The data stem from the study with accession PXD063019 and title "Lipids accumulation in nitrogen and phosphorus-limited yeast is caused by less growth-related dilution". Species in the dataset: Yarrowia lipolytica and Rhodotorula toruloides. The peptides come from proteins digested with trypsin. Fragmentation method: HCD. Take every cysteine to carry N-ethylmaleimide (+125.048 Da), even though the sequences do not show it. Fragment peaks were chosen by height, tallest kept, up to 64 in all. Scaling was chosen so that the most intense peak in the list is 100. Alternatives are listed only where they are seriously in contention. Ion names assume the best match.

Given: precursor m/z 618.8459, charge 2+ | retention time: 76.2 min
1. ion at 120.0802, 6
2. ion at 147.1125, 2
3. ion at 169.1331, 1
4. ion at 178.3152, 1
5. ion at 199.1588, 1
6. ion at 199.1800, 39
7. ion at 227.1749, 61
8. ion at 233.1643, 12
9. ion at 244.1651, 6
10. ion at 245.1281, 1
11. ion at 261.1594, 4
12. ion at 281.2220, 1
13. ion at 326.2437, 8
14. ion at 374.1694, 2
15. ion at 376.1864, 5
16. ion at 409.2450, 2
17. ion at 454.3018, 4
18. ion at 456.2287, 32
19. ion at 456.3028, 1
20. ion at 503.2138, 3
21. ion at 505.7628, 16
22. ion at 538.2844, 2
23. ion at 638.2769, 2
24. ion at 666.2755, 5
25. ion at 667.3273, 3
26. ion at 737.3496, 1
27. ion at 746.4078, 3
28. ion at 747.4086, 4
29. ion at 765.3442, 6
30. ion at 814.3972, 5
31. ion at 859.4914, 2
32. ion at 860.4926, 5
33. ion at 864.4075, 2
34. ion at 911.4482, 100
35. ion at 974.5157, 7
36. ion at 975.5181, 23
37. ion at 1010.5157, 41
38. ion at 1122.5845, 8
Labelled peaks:
ion	m/z
y(1)	147.1125
y(3)	409.2450
y(4)	538.2844
y(5)	667.3273
y(6)	814.3972
y(7)	911.4482
y(7)^2+	456.2287
y(8)	1010.5157
y(8)^2+	505.7628
b(2)	227.1749
b(3)	326.2437
a(2)	199.1800
PF internal	245.1281
PFE internal	374.1694
PFEE internal	503.2138
PFEEY internal	666.2755
PFEEYV internal	765.3442
imm F	120.0802
Proposed peptide: IIVPFEEYVK - high, 99%
Modified residues: none
Elemental formula: C61H93N11O16
Theoretical neutral mass: 1235.6802 Da
Precursor error: -2.4 ppm
Matched intensity: 78%
Bonds covered: 7 of 9
Order not shown by the fragments: Y8-V9
Further peaks fit a co-eluting peptide: IFDIEYPLPK [z=2] - y(2) 244.1651, b(2) 261.1594, b(3) 376.1864, y(4) 454.3018, y(6) 746.4078, y(7) 859.4914, y(8) 974.5157